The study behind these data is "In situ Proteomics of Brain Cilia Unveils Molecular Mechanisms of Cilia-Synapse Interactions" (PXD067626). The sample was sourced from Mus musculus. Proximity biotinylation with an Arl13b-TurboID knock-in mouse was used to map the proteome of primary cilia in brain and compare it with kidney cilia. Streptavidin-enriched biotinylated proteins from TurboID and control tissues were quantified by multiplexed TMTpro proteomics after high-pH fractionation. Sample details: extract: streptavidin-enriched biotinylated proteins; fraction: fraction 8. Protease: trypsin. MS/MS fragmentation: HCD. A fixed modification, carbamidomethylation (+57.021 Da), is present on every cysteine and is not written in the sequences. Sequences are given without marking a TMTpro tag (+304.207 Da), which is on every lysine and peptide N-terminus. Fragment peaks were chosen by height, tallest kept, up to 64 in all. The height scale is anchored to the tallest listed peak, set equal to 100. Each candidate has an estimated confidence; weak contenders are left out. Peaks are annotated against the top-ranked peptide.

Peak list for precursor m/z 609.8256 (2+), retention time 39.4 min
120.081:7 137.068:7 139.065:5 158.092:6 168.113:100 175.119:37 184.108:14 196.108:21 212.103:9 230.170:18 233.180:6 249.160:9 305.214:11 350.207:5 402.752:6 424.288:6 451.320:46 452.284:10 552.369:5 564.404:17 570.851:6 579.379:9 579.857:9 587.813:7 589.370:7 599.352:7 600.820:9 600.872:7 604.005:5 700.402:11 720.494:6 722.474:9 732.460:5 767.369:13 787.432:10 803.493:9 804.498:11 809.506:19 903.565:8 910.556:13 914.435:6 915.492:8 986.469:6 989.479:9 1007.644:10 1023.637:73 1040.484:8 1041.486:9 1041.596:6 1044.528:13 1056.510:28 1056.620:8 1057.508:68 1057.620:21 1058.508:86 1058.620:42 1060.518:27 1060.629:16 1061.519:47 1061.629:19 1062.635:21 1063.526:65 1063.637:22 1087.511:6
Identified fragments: 120.081 is Imm-F, 158.092 is y1-NH3, 175.119 is y1, 305.214 is intact tag, 424.288 is a1, 452.284 is b1, 599.352 is b2, 600.820 is prec-H2O++, 700.402 is b3, 767.369 is y6, 787.432 is b4, 915.492 is b5, 1044.528 is b6
Rank 1: FFTSQER [0.90]
Theoretical neutral mass: 1217.6365 Da | Error: +0.1 ppm | From protein: Anoctamin-8 (Ano8, Q6PB70)